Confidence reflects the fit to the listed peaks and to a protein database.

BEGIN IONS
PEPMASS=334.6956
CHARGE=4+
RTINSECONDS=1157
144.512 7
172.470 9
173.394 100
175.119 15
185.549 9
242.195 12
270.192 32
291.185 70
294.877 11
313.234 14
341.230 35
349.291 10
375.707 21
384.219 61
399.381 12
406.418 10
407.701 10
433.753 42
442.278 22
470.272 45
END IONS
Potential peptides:
1) RLAEVADHLRR: very strong, 99%
PTMs: none
Elemental formula: C56H98N22O16
Calculated mass: 1334.7531 Da
Error: +0.1 ppm
Share of listed intensity explained: 67%
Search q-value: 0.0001
Taxon: Ferrimicrobium acidiphilum
Neutral mass: 1334.753 Da
Order not fixed by the main ion series: R1-L2, A6-D7, H8-R10
Ion assignments: y1+ = 175.119, a2+ = 242.195, b2+ = 270.192, y4++ = 291.185, a3+ = 313.234, b3+ = 341.230, y6-NH3++ = 375.707, y6++ = 384.219, y7++ = 433.753, a4+ = 442.278, b4+ = 470.272

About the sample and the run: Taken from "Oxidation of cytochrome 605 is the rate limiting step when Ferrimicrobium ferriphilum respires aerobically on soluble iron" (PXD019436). The sample analysed here came from Ferrimicrobium acidiphilum DSM 19497. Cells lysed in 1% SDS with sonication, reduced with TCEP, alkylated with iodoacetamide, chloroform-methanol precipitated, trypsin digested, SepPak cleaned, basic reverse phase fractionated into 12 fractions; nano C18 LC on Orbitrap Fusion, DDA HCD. Recorded for this sample: run type: fraction series; strain: DSM 19497; material: cells; fraction: basic reverse phase fraction 09. Digestion: trypsin. Instrument: Orbitrap Fusion (fragmentation by HCD).